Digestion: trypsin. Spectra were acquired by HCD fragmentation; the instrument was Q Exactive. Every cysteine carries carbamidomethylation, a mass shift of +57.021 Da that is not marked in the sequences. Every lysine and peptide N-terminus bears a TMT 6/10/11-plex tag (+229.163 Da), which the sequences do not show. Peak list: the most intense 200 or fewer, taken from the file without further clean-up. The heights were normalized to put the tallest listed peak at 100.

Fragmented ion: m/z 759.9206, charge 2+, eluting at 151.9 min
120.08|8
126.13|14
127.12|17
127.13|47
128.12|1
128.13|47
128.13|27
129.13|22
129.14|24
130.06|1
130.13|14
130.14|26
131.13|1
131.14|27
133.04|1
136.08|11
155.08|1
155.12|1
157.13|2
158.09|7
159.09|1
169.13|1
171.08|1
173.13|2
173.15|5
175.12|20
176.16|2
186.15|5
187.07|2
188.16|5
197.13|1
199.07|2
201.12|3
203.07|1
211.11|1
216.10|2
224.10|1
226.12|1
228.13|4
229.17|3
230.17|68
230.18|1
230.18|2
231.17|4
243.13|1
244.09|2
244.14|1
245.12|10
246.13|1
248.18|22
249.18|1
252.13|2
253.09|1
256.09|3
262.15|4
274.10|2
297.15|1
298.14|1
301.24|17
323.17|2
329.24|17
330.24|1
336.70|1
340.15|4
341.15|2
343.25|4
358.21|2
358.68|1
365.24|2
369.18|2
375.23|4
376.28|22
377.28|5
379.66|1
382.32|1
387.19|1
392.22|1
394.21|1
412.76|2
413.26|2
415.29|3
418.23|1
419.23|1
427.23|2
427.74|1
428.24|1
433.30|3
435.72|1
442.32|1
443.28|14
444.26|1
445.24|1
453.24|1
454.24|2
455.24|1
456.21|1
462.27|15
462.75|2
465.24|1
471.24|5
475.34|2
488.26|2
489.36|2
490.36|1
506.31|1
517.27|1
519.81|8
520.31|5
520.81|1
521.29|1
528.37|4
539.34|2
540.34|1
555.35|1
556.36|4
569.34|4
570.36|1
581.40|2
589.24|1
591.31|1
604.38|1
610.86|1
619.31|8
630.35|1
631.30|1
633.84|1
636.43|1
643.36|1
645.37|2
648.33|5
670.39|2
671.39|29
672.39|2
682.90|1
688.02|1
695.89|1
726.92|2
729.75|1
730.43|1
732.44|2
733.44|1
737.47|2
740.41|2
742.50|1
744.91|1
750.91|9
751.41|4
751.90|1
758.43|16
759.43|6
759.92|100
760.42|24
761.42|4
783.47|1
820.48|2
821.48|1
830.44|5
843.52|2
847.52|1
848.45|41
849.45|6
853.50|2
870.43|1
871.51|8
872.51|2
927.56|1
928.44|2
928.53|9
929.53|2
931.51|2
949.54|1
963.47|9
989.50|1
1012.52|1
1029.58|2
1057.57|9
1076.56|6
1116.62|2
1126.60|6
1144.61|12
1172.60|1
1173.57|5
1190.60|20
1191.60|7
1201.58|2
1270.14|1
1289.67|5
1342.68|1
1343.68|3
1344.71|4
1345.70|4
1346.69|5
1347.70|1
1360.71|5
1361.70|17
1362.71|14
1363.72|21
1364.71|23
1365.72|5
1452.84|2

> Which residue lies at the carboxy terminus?
It is arginine (R).

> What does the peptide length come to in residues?
It contains 12 residues.

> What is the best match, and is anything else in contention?
- VNLDSLGESISR, 99%

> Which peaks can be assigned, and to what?
759.92 (precursor(2+)) | 230.17 (whole tag) | 128.13 (tag reporter) | 127.13 (tag reporter) | 848.45 (y(8)) | 671.39 (b(4)) | 131.14 (tag reporter) | 128.13 (tag reporter) | 130.14 (tag reporter) | 760.42 (precursor(2+) iso1) | 129.14 (tag reporter) | 129.13 (tag reporter) | 1190.60 (y(11)) | 175.12 (y(1)) | 127.12 (tag reporter) | 301.24 (a(1)) | 329.24 (b(1)) | 462.27 (y(4)) | 130.13 (tag reporter) | 126.13 (tag reporter) | 443.28 (b(2)) | 1144.61 (b(9)) | 245.12 (y(2)-NH3) | 963.47 (y(9)) | 1057.57 (b(8)) | 750.91 (precursor-H2O(2+)) | 928.53 (b(7)) | 871.51 (b(6)) | 1191.60 (y(11) iso1) | 158.09 (y(1)-NH3) | 1126.60 (b(9)-H2O) | 849.45 (y(8) iso1) | 1076.56 (y(10)) | 1173.57 (y(11)-NH3) | 830.44 (y(8)-H2O) | 648.33 (y(6)) | 556.36 (b(3)) | 528.37 (a(3)) | 231.17 (whole tag iso1) | 262.15 (y(2)) | 228.13 (NL internal) | 375.23 (y(3)) | 751.41 (precursor-H2O(2+) iso1) | 201.12 (SL internal) | 256.09 (GES-H2O internal) | 415.29 (a(2)) | 173.13 (SL-CO internal) | 1029.58 (a(8)) | 539.34 (b(3)-NH3) | 358.21 (y(3)-NH3) | 274.10 (GES internal) | 853.50 (b(6)-H2O) | 843.52 (a(6)) | 672.39 (b(4) iso1) | 740.41 (b(5)-H2O) | 187.07 (GE internal) | 929.53 (b(7) iso1) | 872.51 (b(6) iso1) | 330.24 (b(1) iso1) | 131.13 (tag reporter) | 631.30 (y(6)-NH3) | 591.31 (y(5)) | 445.24 (y(4)-NH3) | 387.19 (SLGE internal) | 1172.60 (y(11)-H2O) | 246.13 (y(2)-NH3 iso1) | 540.34 (b(3)-NH3 iso1) | 444.26 (y(4)-H2O) | 128.12 (tag reporter) | 203.07 (DS internal) | 244.14 (y(2)-H2O)

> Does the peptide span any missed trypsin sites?
Count: 0.

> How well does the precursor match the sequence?
The theoretical m/z is 759.9199, which gives an error of +0.9 ppm.

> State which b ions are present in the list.
b1, b2, b3, b4, b6, b7, b8 and b9.

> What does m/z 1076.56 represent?
That peak, m/z 1076.56, is y(10): the last 10 residues (LDSLGESISR), charge 1+.